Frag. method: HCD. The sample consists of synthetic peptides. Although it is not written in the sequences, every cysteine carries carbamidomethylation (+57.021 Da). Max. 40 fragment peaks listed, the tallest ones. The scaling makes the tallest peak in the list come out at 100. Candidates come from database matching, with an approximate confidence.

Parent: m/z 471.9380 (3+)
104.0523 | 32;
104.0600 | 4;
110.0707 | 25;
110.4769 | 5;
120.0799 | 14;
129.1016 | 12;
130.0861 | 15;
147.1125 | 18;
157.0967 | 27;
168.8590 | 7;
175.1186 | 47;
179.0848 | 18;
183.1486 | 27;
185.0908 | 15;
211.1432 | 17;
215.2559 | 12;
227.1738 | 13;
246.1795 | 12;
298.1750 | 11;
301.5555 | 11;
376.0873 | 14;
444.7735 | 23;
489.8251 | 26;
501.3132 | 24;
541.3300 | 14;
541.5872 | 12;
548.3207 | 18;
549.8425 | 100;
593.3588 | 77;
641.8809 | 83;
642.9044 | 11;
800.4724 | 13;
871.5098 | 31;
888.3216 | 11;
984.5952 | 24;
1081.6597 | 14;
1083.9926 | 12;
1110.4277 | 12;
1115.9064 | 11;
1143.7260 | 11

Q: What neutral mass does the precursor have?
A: In daltons, 1412.792, from (m/z − 1.00728) × 3.

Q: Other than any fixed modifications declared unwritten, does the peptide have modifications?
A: No modification to report.

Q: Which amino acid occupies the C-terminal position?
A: Arginine, symbol R.

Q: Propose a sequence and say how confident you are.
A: MPSPLALRPYLR (confidence 99%)

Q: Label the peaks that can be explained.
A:
104.0523  immonium M
157.0967  internal PS-CO
175.1186  y1
183.1486  internal PL-CO
185.0908  internal PS
211.1432  internal PL
298.1750  internal SPL
444.7735  y7^2
501.3132  y8^2
541.3300  y9-NH3^2
548.3207  y4
549.8425  y9^2
593.3588  y10^2
641.8809  y11^2
800.4724  y6-NH3
871.5098  y7-NH3
984.5952  y8-NH3
1081.6597  y9-NH3

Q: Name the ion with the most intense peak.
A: At m/z 549.8425: y9^2, corresponding to the last 9 residues (PLALRPYLR), charge 2+.

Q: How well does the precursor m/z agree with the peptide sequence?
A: With a calculated m/z of 471.9394, the error comes to -2.9 ppm.

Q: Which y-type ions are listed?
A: y1, y4, y7, y8, y9, y10 and y11.

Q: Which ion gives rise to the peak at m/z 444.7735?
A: The identity of the m/z 444.7735 peak is y7^2: the last 7 residues (ALRPYLR), charge 2+.